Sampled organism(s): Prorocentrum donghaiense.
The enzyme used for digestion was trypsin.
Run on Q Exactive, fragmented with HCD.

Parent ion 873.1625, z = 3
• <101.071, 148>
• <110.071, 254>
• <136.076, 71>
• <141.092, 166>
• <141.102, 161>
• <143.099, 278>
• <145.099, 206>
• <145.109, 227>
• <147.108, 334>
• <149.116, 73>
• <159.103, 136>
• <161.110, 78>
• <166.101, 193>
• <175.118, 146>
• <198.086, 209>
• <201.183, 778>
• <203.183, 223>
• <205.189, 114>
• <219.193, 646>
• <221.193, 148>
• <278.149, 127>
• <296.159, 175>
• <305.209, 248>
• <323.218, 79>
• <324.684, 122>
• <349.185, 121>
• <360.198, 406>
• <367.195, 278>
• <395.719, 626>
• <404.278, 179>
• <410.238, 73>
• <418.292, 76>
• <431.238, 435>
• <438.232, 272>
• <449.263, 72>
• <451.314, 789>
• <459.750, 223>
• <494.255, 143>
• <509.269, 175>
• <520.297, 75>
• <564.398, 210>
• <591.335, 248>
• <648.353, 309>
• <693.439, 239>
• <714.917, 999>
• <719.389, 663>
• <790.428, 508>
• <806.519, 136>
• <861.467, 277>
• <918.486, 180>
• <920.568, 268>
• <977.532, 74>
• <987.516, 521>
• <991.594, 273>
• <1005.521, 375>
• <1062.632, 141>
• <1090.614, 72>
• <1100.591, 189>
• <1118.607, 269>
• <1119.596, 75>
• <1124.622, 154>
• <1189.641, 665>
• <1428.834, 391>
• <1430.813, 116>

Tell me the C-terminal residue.
Lysine (K).

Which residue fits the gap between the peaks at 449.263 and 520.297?
A residue mass of 71.037, that of alanine (A), matches the observed gap of 71.034.

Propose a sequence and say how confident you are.
(itraq8)-GSAAGAAAGSLAPPTAAAGGIELK(itraq8) - confident, 99%

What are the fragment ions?
internal PPT-H2O 278.149
internal PPT 296.159
cleaved tag 305.209
internal APPT 367.195
internal PPTAA 438.232
b2 449.263
y1 451.314
internal PPTAAA 509.269
b3 520.297
y2 564.398
b4 591.335
b5 648.353
y3 693.439
y12 2+ 714.917
b6 719.389
b7 790.428
y4 806.519
b8 861.467
b9 918.486
y6 920.568
b10-H2O 987.516
y7 991.594
b10 1005.521
y8 1062.632
b11-H2O 1100.591
b11 1118.607
y23-H2O 2+ 1119.596
b12 1189.641
y12 1428.834